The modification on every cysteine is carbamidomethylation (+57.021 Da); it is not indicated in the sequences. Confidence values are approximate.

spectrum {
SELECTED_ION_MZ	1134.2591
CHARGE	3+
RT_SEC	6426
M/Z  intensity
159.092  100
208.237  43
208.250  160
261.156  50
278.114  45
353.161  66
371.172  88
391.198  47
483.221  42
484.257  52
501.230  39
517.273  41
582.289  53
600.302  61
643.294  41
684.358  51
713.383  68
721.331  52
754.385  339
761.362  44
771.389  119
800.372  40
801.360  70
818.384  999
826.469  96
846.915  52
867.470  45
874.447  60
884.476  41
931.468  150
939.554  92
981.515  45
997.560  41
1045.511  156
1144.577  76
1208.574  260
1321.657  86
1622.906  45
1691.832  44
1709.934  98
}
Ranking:
1. AVDQSVLLLKPESELSPSWIYNLPGM[+15.9949]QQNK (99%)
Modified residues: oxidation on M26
Elemental formula: C152H242N38O48S
Precursor error: +5.0 ppm
Explained intensity: 85%
Source protein: Murinoglobulin-1 (Mug1, P28665)
Position in protein: 591-620
Organism: Mus musculus
Precursor neutral mass: 3399.755 Da
Order not shown by the fragments: A1-S5, K10-L15, P17-W19, G25-M26, N29-K30
Ions assigned: 261.16 y2+, 517.27 y4+, 721.33 y6+, 818.38 y7+, 931.47 y8+, 1045.51 y9+, 1208.57 y10+, 1321.66 y11+, 1691.83 y14+, 501.23 b5+, 600.30 b6+, 713.38 b7+, 826.47 b8+, 939.55 b9+, 1622.91 b15+, 1709.93 b16+, 754.39 y7-CH4SO+, 801.36 y7-NH3+, 867.47 y8-CH4SO+, 981.52 y9-CH4SO+, 1144.58 y10-CH4SO+, 483.22 b5-H2O+, 582.29 b6-H2O+, 278.11 internal YN, 353.16 internal PSW-H2O, 371.17 internal PSW, 391.20 internal IYN, 484.26 internal PSWI, 643.29 internal PESELS, 761.36 internal PSWIYN, 159.09 immonium W

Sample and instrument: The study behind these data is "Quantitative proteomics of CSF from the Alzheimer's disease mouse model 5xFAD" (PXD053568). The sample was taken from Mus musculus. Experimental condition: material: cerebrospinal fluid. Protein digestion was performed with trypsin. Acquisition: HCD on Q Exactive HF.